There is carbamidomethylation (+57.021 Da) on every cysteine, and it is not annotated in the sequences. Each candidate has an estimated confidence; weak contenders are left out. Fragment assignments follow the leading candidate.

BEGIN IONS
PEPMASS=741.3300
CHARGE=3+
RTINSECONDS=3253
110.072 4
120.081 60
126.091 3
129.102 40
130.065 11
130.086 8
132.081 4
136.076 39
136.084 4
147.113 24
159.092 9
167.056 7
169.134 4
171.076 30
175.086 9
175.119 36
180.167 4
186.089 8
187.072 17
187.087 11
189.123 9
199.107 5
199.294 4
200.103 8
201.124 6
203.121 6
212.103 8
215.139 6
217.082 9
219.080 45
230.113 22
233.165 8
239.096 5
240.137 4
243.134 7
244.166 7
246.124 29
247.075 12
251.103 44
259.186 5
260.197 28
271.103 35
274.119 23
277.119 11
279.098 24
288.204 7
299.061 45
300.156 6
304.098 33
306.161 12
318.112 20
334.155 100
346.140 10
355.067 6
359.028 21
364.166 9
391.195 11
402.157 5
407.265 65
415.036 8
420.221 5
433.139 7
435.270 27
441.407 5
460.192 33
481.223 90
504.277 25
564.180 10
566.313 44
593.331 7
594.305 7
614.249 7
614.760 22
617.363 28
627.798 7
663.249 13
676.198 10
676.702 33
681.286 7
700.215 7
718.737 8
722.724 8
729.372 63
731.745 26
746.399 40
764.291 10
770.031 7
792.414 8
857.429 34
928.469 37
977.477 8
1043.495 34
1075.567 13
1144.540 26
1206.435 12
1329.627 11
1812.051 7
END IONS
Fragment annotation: y1 +R 175.12, y2 +L 288.20, y3 +F 435.27, y4 +M 566.31, y5 +Y 729.37, y6 +Q 857.43, y7 +A 928.47, y8 +D 1043.50, y9 +T 1144.54, y11 +GQ 1329.63, b2 +DM 247.08, b3 +G 304.10, b4 +E 433.14, b5 +M 564.18, b6 +V 663.25, b7 +T 764.29, y10-H2O++ 627.80, a2 219.08, int(MGE) 318.11, imm(F) 120.08, imm(Y) 136.08
Call: DMGEMVTQGQTDAQYMFLR isolated at M+1 (prob. 90%)
Mods: none | Intensity explained: 32% | Cleavages seen: 16 of 18 | From protein: Spectrin beta chain, non-erythrocytic 1 (SPTBN1, Q01082) | Neutral mass: 2220.968 Da (M+1 peak)

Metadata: This sample is of Homo sapiens origin. Proteolysis: trypsin. Fragmentation was done with HCD.